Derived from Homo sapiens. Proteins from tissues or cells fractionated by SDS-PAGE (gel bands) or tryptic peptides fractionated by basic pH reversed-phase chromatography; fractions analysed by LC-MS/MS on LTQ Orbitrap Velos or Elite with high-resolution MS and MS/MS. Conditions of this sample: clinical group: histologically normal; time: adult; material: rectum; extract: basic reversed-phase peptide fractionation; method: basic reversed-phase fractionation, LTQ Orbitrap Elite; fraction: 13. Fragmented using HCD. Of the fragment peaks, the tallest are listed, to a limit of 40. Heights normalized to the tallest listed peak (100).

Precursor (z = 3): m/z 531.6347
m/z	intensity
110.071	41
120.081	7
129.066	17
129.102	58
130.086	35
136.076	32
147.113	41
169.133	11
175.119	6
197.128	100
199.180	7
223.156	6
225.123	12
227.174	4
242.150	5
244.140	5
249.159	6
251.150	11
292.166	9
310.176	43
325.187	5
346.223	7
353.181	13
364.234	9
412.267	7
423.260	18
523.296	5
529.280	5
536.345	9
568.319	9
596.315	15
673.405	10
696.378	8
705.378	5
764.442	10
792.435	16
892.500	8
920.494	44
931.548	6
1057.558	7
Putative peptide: [Gln->pyro-Glu]-QIQSRPVQHLIYK
Reliability: very high, 99%
Modifications: cyclisation to pyroglutamate on the N-terminus
Molecular formula: C73H117N21O19
Calculated monoisotopic mass: 1591.8835 Da
Precursor mass error: -0.7 ppm
Explained intensity: 87%
Organism: Homo sapiens
Measured neutral mass: 1591.882 Da
Ion assignments:
* 197.128 = a(2)
* 129.102 = y(1)-H2O
* 920.494 = b(8)
* 310.176 = y(2)
* 110.071 = Imm-H
* 147.113 = y(1)
* 130.086 = y(1)-NH3
* 136.076 = Imm-Y
* 423.260 = y(3)
* 792.435 = b(7)
* 596.315 = b(5)
* 353.181 = b(3)
* 225.123 = b(2)
* 251.150 = int. HL
* 673.405 = y(5)
* 764.442 = a(7)
* 536.345 = y(4)
* 364.234 = int. HLI
* 568.319 = a(5)
* 292.166 = y(2)-H2O
* 892.500 = a(8)
* 1057.558 = b(9)
* 199.180 = int. LI-CO
* 223.156 = int. HL-CO
* 244.140 = int. SR
* 529.280 = b(9)(2+)
* 242.150 = int. IQ
* 325.187 = a(3)
* 227.174 = int. LI